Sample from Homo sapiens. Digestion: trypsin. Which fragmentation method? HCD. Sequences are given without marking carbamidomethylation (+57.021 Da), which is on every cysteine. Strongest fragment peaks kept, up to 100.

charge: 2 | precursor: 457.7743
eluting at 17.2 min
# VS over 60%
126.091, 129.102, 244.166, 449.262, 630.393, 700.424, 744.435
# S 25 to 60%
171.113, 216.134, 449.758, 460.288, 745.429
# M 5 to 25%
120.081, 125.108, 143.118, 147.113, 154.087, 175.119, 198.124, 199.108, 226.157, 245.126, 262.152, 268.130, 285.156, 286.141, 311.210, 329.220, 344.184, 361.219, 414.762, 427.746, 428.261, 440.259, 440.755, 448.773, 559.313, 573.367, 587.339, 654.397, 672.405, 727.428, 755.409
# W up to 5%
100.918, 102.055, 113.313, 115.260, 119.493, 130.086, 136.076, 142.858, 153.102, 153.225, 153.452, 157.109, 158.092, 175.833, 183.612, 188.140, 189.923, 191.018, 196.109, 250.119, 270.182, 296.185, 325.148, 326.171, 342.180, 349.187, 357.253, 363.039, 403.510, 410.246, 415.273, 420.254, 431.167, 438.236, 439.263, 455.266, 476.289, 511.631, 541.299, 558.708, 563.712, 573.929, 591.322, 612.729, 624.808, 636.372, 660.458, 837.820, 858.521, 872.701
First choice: [+42.0106]-KNGIVVSR 99%
PTMs: acetylation on the N-terminus; Formula: C39H71N13O12; Monoisotopic mass: 913.5345 Da; Share of listed intensity explained: 36%; Backbone bonds with an ion: 7 of 7; Species: Homo sapiens; Observed mass: 913.534 Da; Order not shown by the fragments: none
Peak assignments: y1 = 175.119, y2 = 262.152, y3 = 361.219, y4 = 460.288, y5 = 573.367, y6 = 630.393, y7 = 744.435, b1 = 171.113, b2 = 285.156, b3 = 342.180, b4 = 455.266, y1-H2O = 157.109, y1-NH3 = 158.092, y2-NH3 = 245.126, b2-NH3 = 268.130, b3-NH3 = 325.148, b4-NH3 = 438.236, b6-NH3 = 636.372, a1 = 143.118, parent-H2O++ = 448.773, parent-NH3++ = 449.262, internal GIV = 270.182